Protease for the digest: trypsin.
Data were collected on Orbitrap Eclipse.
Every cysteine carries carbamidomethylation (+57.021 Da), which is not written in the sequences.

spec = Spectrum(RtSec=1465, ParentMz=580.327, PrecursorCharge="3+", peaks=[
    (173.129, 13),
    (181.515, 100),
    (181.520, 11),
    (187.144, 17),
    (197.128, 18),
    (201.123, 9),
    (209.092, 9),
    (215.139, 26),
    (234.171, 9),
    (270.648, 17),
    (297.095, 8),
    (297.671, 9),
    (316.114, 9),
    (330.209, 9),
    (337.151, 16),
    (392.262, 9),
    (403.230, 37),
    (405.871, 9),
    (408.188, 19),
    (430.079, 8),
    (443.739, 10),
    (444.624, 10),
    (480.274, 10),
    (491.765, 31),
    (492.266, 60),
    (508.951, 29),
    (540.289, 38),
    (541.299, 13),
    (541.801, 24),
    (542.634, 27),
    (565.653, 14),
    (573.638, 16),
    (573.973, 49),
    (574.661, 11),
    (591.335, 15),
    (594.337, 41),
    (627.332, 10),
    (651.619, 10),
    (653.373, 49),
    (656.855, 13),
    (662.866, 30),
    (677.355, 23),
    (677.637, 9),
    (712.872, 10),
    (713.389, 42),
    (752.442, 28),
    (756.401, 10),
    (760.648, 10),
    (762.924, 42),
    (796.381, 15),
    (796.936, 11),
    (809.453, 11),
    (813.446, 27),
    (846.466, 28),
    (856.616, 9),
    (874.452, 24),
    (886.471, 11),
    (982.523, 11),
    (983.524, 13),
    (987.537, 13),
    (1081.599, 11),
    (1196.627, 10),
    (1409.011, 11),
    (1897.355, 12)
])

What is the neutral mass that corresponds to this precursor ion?
Evaluating 3 × (m/z − 1.00728) gives 1737.959 Da.

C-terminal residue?
K = lysine.

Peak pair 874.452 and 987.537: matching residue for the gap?
The observed gap, 113.085, agrees with the residue mass of leucine or isoleucine (L/I), 113.084.

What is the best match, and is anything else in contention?
ITVTKDDTIVLHGAGAK
Conf.: 99%

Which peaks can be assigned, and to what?
y5 at 403.23; y6 +H at 540.29; y6^2 at 270.65; y7 +L at 653.37; y8 +V at 752.44; y11 +DTI at 1081.60; y11^2 at 541.30; y12 +D at 1196.63; y13^2 +K at 662.87; y14^2 +T at 713.39; y15^2 +V at 762.92; y15^3 at 508.95; y16^2 +T at 813.45; y16^3 at 542.63; b2 +IT at 215.14; b8 at 874.45; b9 +I at 987.54; b16^2 at 796.94; y2-17 at 201.12; b2-18 at 197.13; a2 at 187.14